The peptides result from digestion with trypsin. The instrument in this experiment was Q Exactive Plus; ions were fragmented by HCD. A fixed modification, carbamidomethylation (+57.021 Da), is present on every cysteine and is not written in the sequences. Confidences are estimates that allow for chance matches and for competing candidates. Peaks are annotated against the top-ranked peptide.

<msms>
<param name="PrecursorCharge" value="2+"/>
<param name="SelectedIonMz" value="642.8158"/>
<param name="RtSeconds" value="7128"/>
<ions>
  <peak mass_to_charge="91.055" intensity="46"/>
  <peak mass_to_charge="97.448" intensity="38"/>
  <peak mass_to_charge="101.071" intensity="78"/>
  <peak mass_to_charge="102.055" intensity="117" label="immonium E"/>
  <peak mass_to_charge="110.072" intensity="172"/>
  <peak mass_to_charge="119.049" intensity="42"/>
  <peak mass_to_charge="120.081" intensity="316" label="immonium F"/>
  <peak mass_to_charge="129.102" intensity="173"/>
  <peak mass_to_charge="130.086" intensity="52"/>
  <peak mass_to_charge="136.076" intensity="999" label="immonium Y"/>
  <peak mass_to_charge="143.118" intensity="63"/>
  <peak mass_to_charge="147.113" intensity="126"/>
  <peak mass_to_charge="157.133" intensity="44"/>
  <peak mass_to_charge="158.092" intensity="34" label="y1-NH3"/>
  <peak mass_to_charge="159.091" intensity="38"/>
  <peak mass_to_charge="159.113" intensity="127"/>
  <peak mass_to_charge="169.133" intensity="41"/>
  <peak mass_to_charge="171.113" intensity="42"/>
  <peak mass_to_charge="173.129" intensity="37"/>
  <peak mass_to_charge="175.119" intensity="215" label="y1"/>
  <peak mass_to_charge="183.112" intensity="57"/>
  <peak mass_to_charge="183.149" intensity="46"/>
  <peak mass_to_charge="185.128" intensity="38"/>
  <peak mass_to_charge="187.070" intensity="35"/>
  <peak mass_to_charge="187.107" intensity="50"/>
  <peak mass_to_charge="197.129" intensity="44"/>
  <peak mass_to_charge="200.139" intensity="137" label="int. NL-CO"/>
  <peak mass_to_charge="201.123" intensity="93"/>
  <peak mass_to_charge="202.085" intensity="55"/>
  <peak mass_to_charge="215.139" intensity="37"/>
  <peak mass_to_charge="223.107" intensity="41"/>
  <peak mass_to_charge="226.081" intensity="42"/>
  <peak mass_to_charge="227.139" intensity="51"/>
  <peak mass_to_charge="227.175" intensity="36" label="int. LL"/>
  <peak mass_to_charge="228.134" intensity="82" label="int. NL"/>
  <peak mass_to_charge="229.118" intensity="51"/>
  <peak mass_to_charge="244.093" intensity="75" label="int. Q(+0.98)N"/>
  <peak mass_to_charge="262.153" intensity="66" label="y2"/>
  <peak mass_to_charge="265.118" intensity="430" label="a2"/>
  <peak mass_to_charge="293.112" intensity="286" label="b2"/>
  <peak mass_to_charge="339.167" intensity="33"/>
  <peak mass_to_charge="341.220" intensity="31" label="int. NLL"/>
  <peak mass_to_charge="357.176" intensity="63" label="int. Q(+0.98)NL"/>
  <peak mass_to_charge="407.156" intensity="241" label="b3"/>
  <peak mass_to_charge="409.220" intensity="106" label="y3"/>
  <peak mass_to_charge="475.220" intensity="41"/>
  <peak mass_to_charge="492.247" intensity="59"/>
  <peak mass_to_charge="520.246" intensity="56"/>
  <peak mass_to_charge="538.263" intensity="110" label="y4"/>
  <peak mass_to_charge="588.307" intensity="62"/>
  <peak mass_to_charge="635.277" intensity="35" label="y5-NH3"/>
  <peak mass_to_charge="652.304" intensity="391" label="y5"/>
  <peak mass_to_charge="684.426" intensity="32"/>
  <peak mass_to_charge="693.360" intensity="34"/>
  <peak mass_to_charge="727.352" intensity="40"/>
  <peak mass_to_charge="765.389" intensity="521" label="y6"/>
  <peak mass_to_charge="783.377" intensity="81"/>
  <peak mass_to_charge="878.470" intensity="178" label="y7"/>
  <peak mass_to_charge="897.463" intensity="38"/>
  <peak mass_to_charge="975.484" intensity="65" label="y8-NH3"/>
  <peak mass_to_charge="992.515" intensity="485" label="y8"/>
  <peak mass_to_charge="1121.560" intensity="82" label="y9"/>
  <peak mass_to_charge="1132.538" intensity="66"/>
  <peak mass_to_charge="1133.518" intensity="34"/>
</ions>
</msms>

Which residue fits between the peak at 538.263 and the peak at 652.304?
The spacing comes out at 114.041. That corresponds to asparagine (N), residue mass 114.043.

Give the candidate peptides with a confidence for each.
YQ(+0.98)NLLNEFSR (very strong)

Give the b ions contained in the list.
b2 and b3.